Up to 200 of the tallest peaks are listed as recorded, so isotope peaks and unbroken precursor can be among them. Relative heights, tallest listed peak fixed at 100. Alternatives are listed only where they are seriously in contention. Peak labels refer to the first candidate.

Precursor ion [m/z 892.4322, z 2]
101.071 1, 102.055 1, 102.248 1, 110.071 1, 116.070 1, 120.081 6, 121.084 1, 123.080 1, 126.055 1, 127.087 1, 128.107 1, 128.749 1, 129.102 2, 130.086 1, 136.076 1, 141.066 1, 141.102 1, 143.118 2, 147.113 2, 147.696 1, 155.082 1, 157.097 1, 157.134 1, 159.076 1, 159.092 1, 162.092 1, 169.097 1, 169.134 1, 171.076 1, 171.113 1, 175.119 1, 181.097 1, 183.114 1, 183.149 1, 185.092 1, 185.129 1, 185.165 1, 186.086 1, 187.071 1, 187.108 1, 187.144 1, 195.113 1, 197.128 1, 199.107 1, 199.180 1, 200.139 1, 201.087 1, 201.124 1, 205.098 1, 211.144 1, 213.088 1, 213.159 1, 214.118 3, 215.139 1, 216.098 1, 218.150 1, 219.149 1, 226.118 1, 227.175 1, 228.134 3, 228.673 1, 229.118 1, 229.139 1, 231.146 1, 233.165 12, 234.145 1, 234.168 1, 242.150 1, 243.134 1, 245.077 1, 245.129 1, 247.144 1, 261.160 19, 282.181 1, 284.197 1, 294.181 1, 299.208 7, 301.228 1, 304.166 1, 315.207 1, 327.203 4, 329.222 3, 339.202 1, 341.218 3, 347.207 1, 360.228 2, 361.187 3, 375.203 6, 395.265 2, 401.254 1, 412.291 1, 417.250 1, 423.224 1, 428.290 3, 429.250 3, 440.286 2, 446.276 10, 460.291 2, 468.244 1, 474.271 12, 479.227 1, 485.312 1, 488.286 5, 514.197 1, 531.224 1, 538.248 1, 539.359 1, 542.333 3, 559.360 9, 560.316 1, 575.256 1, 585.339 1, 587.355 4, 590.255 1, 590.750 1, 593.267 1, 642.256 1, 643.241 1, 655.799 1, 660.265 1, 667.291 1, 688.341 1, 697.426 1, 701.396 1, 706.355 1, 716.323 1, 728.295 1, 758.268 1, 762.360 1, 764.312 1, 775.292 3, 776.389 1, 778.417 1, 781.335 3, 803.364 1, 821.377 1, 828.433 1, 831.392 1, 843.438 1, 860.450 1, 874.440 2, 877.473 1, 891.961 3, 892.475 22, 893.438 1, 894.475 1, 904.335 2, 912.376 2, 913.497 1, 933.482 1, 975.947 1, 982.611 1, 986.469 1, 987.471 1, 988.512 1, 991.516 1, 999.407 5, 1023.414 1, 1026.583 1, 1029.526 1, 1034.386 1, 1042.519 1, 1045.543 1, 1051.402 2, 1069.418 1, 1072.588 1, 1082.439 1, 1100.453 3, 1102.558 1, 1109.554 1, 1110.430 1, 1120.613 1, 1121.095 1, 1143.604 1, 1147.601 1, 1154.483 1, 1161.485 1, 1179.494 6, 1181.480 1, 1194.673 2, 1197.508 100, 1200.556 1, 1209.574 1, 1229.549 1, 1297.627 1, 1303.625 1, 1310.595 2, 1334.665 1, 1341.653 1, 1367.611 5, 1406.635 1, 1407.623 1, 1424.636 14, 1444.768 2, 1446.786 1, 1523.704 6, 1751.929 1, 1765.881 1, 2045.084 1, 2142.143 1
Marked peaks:
  147.11 y1 +K
  294.18 y2 +F
  423.22 y3 +E
  538.25 y4 +D
  667.29 y5 +E
  781.34 y6 +N
  912.38 y7 +M
  999.41 y8 +S
  1100.45 y9 +T
  1197.51 y10 +P
  1310.60 y11 +I
  655.80 y11++
  1367.61 y12 +G
  1424.64 y13 +G
  1523.70 y14 +V
  762.36 y14++
  261.16 b2 +IF
  360.23 b3 +V
  417.25 b4 +G
  474.27 b5 +G
  587.36 b6 +I
  129.10 y1-H2O
  130.09 y1-NH3
  764.31 y6-NH3
  1082.44 y9-H2O
  1179.49 y10-H2O
  590.26 y10-H2O++
  590.75 y10-NH3++
  1406.64 y13-H2O
  233.17 a2
  446.28 a5
  559.36 a6
  143.12 int. GI-CO
  157.10 int. VG
  171.11 int. GI
  181.10 int. PT-H2O
  183.15 int. IP-CO
  199.11 int. PT
  211.14 int. IP
  214.12 int. VGG
  219.15 int. FV-CO
  228.13 int. GGI
  245.08 int. ED
  247.14 int. FV
  304.17 int. FVG
  327.20 int. VGGI
  361.19 int. FVGG
  531.22 int. PTSMN
  660.27 int. PTSMNE
  102.06 imm. E
  120.08 imm. F
  121.08 imm. F isotope
  229.14 int. GGI isotope
  234.17 a2 isotope
Ranking: {"IFVGGIPTSMNEDEFK": 0.99}
Modifications: none
Formula: C80H122N18O26S
Calculated mass: 1782.8498 Da
Mass error: +0.0 ppm
Share of listed intensity explained: 66%
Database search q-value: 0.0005
Residues whose order the peaks leave open: I1-F2

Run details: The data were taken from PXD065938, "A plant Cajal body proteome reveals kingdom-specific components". In terms of species, the sample is from Nicotiana benthamiana. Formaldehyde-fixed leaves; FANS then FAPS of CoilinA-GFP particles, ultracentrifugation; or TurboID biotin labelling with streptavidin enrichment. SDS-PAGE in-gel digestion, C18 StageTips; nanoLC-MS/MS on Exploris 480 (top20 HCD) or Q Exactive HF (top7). Sample details: material: leaf nuclear fractions and isolated Cajal bodies; extract: fluorescence-activated sorted nuclei and particles, crosslink reversed; method: label-free, Orbitrap Exploris 480, top20 HCD; pooled peak list. Digestion: trypsin. Charge deconvolution was applied to those fragments whose charge was readable.